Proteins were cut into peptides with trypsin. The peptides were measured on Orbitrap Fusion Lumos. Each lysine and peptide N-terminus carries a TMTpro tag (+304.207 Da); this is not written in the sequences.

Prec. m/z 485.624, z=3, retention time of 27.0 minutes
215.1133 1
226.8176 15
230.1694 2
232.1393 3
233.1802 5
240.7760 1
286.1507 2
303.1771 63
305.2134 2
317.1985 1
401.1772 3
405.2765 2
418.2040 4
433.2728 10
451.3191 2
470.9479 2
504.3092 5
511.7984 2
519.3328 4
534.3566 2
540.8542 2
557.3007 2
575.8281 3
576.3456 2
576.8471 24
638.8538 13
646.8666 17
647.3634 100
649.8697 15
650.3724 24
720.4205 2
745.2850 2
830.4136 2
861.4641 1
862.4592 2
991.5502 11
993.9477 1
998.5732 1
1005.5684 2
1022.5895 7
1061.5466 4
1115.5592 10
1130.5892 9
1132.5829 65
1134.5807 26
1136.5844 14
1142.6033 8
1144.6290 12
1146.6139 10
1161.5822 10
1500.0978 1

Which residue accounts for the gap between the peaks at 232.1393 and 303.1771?
The step is 71.0378; alanine (A) has residue mass 71.0371 and matches it.

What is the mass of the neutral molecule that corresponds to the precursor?
Neutral mass: 1453.850 Da; formula: (m/z − 1.00728) × 3.

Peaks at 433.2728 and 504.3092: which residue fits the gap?
A gap of 71.0364 fits alanine (A), residue mass 71.0371.

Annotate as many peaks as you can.
303.1771 y3 | 576.8471 b5²⁺ | 433.2728 b1 | 1022.5895 y7 | 504.3092 b2 | 418.2040 y4 | 519.3328 b4²⁺ | 401.1772 y4-NH3 | 232.1393 y2 | 305.2134 whole tag | 511.7984 y7²⁺ | 405.2765 a1 | 720.4205 ATKD internal | 286.1507 y3-NH3 | 1005.5684 y7-NH3 | 215.1133 y2-NH3

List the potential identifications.
QATKDAGR [secure]